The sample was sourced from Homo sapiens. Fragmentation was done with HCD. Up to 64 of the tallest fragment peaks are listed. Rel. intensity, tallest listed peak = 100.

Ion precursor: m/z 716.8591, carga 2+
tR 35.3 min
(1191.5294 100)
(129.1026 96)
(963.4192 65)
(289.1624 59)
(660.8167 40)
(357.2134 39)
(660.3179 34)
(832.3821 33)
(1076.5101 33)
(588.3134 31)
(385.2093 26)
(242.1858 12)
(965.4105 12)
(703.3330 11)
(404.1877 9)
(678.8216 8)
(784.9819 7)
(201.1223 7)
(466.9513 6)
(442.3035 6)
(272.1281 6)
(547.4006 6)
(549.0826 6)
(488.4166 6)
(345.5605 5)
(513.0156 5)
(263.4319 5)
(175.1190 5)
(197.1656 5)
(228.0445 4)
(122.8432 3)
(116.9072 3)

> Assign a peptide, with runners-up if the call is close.
IKDIMEDAIDNR [near certain]

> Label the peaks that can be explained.
175.12 is y(1), 289.16 is y(2), 404.19 is y(3), 588.31 is y(5), 703.33 is y(6), 832.38 is y(7), 963.42 is y(8), 1076.51 is y(9), 1191.53 is y(10), 660.32 is y(11)++, 242.19 is b(2), 357.21 is b(3), 660.82 is y(11)++ isotope